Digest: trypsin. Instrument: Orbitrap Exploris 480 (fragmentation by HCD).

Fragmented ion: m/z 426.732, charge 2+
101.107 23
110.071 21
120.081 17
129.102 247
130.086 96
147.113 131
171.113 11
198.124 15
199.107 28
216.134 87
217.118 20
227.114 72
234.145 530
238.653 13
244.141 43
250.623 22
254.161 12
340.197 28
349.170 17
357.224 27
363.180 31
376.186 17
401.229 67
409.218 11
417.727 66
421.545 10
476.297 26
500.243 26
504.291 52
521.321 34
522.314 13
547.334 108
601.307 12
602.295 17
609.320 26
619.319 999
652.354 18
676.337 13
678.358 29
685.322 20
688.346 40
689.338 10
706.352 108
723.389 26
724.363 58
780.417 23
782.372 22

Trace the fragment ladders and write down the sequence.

Taking the precursor at m/z 426.732 with its charge of 2+, we get a neutral mass of 851.449 Da.

y ions in order from the C-terminus, measured from water plus a proton (19.018):
y1 147.113: +128.095 = K
y2 234.145: +87.032 = S
y3 349.170: +115.025 = D
y5 609.320: +260.150 = a gap that may be F + L/I (this step gives no order)
The last y ion falls 243.14 short of MH+, which corresponds to a gap that may be D + K, or R + S (this step gives no order)

b ions read from the N-terminal end; the starting point is a proton (1.007):
b2 244.141: +243.134 = a gap that may be D + K, or R + S (this step gives no order)
b3 357.224: +113.083 = L/I
b4 504.291: +147.067 = F
b5 619.319: +115.028 = D
b6 706.352: +87.033 = S
What remains between the final b ion and the whole peptide (MH+, less water)? 128.09 = K

The steps fix <gap 243.134>LFDSK, where a mass stands for residues that they leave open. L = Leu or Ile.

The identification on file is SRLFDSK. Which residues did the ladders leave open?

243.134 = SR (calculated 243.133)
Peptide mass: 851.450 Da (calculated).

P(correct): 0.99
Assigned peaks: 101.11 K immonium, 120.08 F immonium, 129.10 y1-H2O+, 130.09 y1-NH3+, 147.11 y1+, 216.13 y2-H2O+, 217.12 y2-NH3+, 227.11 b2-NH3+, 234.15 y2+, 244.14 b2+, 340.20 b3-NH3+, 349.17 y3+, 357.22 b3+, 376.19 LFD internal, 417.73 parent-H2O++, 476.30 a4+, 504.29 b4+, 601.31 b5-H2O+, 602.30 b5-NH3+, 609.32 y5+, 619.32 b5+, 678.36 a6+, 688.35 b6-H2O+, 706.35 b6+
Probably mixed in: RPFPPGQHGMR (3+), giving 254.16 b2+, 363.18 y3+, 401.23 b3+, 652.35 b6+, 685.32 y6+, 780.42 b7+, 782.37 y7+